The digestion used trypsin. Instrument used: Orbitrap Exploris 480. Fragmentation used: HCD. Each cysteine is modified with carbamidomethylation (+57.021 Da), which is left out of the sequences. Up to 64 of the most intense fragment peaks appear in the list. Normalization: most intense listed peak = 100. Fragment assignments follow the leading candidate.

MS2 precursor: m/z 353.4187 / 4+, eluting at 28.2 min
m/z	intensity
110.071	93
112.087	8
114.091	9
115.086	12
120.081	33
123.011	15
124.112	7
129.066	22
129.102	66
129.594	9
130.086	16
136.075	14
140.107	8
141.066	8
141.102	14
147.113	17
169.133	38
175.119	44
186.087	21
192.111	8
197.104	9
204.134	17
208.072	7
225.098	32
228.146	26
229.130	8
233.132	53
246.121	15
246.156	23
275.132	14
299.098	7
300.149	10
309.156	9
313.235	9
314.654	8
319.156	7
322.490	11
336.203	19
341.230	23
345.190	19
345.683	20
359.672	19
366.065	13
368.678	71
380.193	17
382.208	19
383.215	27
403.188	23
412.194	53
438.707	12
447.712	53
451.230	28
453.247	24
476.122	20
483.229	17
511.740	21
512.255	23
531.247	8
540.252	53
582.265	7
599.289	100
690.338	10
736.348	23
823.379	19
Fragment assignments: [(175.119, "y1"), (246.156, "y2"), (383.215, "y3"), (192.111, "y3^2+"), (512.255, "y4"), (599.289, "y5"), (300.149, "y5^2+"), (736.348, "y6"), (368.678, "y6^2+"), (246.121, "y6^3+"), (823.379, "y7"), (412.194, "y7^2+"), (275.132, "y7^3+"), (447.712, "y8^2+"), (483.229, "y9^2+"), (322.490, "y9^3+"), (511.740, "y10^2+"), (540.252, "y11^2+"), (228.146, "y2-H2O"), (229.130, "y2-NH3"), (582.265, "y5-NH3"), (359.672, "y6-H2O^2+"), (403.188, "y7-H2O^2+"), (438.707, "y8-H2O^2+"), (531.247, "y11-H2O^2+"), (382.208, "b5-CH4SO"), (453.247, "b6-CH4SO"), (233.132, "a2"), (129.066, "int. AG"), (186.087, "int. AGG"), (197.104, "int. SH-CO"), (225.098, "int. SH"), (110.071, "immonium H"), (112.087, "immonium R-NH3")]
Possible peptides:
1. M[+15.9949]IAGGAASHSEHAR (0.99)
Share of listed intensity explained: 66%; Bond coverage: 11 of 13; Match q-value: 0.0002; Order taken from the database: M1-A3